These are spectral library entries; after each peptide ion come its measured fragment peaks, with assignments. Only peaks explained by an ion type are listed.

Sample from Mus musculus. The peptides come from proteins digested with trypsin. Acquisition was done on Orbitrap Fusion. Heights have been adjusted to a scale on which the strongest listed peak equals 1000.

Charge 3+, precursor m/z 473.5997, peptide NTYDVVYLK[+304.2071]
    727.469=58 (y3)
    575.249=90 (b5-H2O)
    564.406=230 (y2)
    547.383=41 (y2-NH3)
    494.190=152 (b4)
    477.164=109 (b4-NH3)
    476.180=113 (b4-H2O)
    451.322=626 (y1)
    380.147=123 (internal-TYD)
    379.162=42 (b3)
    378.167=56 (internal-YDV)
    362.136=45 (b3-NH3)
    361.152=61 (b3-H2O)
    305.216=99 (intact tag)
    279.098=94 (internal-YD)
    216.099=174 (b2)
    198.088=66 (b2-H2O)
    188.104=85 (a2)
    136.076=1000 (immonium Y)
Confidence: firm

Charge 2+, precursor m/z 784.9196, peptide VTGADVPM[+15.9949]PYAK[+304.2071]
    1026.564=81 (y6)
    962.565=408 (y6-CH4SO)
    865.511=58 (y5-CH4SO)
    782.475=1000 (y4)
    685.423=176 (y3)
    522.359=391 (y2)
    451.321=419 (y1)
    444.211=208 (b5)
    426.200=111 (b5-H2O)
    416.216=118 (a5)
    345.141=322 (internal-TGAD)
    343.163=40 (internal-GADV)
    305.216=78 (intact tag)
    261.124=46 (internal-PY)
    258.145=36 (b3)
    245.096=533 (internal-PM[+15.9949])
    244.093=154 (internal-GAD)
    240.135=125 (b3-H2O)
    233.129=73 (internal-PY-CO)
    230.114=64 (internal-TGA)
    217.101=64 (internal-PM[+15.9949]-CO)
    201.124=114 (b2)
    183.113=51 (b2-H2O)
    173.129=80 (a2)
    159.077=105 (internal-TG)
Confidence: firm

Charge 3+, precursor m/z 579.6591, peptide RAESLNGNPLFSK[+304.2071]
    842.414=1000 (b8)
    825.386=143 (b8-NH3)
    814.420=326 (a8)
    798.506=78 (y4)
    728.371=420 (b7)
    700.376=110 (a7)
    685.423=690 (y3)
    671.349=170 (b6)
    557.306=281 (b5)
    538.354=782 (y2)
    529.313=108 (a5)
    470.237=68 (b9++)
    451.322=509 (y1)
    444.222=271 (b4)
    426.211=74 (b4-H2O)
    357.190=132 (b3)
    305.216=102 (intact tag)
    211.145=171 (internal-PL)
    183.150=441 (internal-PL-CO)
    172.072=107 (internal-NG)
    120.081=438 (immonium F)
Confidence: firm

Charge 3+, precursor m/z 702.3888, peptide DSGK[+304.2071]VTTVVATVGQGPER
    1314.705=313 (y13)
    1213.658=382 (y12)
    1112.610=237 (y11)
    1013.541=727 (y10)
    995.528=133 (y10-H2O)
    975.541=72 (b7-H2O)
    914.472=1000 (y9)
    896.462=152 (y9-H2O)
    843.435=531 (y8)
    791.460=220 (b5)
    763.466=122 (a5)
    742.387=370 (y7)
    692.392=752 (b4)
    676.432=74 (internal-SGK[+304.2071]V)
    664.401=125 (a4)
    643.318=739 (y6)
    626.295=91 (y6-NH3)
    589.400=84 (internal-GK[+304.2071]V)
    577.365=412 (internal-SGK[+304.2071])
    569.271=85 (y5-NH3)
    490.333=158 (internal-GK[+304.2071])
    458.237=237 (y4)
    441.211=158 (y4-NH3)
    437.750=68 (b6-H2O++)
    401.215=72 (y3)
    396.234=243 (b5++)
    384.189=102 (y3-NH3)
    305.215=296 (intact tag)
    242.077=157 (b3-H2O)
    203.067=95 (b2)
    201.124=118 (internal-VT)
    185.056=94 (b2-H2O)
    183.113=87 (internal-VT-H2O)
    175.119=230 (y1)
    175.072=70 (a2)
    173.129=203 (internal-VT-CO)
    171.113=114 (internal-VA)
Confidence: firm